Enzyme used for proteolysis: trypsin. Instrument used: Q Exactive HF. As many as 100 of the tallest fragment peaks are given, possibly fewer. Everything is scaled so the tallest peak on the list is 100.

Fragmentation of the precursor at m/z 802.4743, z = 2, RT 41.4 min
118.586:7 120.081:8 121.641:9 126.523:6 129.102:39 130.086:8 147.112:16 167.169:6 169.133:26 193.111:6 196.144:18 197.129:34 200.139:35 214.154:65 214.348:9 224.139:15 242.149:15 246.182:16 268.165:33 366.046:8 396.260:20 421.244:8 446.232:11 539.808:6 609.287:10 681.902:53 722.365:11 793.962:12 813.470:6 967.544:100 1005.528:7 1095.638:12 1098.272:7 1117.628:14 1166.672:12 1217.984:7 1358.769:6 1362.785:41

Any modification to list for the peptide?
Nope.

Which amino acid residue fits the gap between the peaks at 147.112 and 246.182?
The gap is 99.070, which matches valine (V), residue mass 99.068.

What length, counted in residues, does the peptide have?
Peptide length = 15 residues.

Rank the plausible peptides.
QIPVAKPGPDEILVK [0.99]

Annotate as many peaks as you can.
y1-H2O (129.102); y1-NH3 (130.086); y1 (147.112); internal PV-CO (169.133); internal PV (197.129); internal AK (200.139); a2 (214.154); b2-H2O (224.139); b2 (242.149); y2 (246.182); internal PVA (268.165); internal PVAK (396.260); b4-NH3 (421.244); y10-NH3++ (539.808); internal PGPDEI (609.287); y13++ (681.902); precursor-NH3++ (793.962); y7 (813.470); y9 (967.544); y10 (1095.638); y11 (1166.672); b13 (1358.769); y13 (1362.785)

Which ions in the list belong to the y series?
y1, y2, y7, y9, y10, y11 and y13.

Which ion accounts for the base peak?
It is y9 at m/z 967.544: the last 9 residues (PGPDEILVK), charge 1+.

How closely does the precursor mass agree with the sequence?
By calculation the m/z is 802.4745, which means an error of -0.3 ppm.